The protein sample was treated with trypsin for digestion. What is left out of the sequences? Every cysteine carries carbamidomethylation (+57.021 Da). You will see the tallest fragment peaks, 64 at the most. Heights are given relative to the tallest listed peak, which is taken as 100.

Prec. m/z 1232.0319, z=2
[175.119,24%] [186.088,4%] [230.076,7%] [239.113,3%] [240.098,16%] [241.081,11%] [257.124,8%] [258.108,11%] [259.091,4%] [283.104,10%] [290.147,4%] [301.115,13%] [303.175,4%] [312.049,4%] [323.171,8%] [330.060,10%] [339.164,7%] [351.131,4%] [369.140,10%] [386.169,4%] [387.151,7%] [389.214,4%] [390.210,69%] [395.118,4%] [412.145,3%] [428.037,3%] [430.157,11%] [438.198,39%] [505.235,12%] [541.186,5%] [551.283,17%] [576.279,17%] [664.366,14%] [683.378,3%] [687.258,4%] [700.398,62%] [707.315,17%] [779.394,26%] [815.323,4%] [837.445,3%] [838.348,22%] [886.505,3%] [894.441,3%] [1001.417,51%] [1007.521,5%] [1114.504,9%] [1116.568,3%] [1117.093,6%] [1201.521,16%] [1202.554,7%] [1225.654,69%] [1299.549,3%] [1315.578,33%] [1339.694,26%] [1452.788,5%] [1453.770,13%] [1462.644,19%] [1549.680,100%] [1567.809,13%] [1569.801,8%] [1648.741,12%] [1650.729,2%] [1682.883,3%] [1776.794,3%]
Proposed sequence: DGQEEQQVSFNSIYMMADSGAR [medium]; NGEEEQQVSFNSIYMMADSGAR [very low]
Neutral mass: 2462.049 Da
Fragment assignments for the leading candidate: 175.119 (y1); 186.088 (int GQ); 240.098 (int QE-H2O); 241.081 (int EE-H2O); 257.124 (int QQ); 258.108 (int QE); 259.091 (int EE); 283.104 (b3-H2O); 301.115 (b3); 303.175 (y3); 369.140 (int QEE-H2O); 386.169 (int EQQ); 387.151 (int QEE); 390.210 (y4); 412.145 (b4-H2O); 430.157 (b4); 505.235 (y5); 541.186 (b5-H2O); 576.279 (y6); 687.258 (b6); 707.315 (y7); 815.323 (b7); 838.348 (y8); 1001.417 (b9); 1114.504 (y10); 1315.578 (y12); 1462.644 (b13); 1549.680 (y14); 1648.741 (y15); 1776.794 (y16)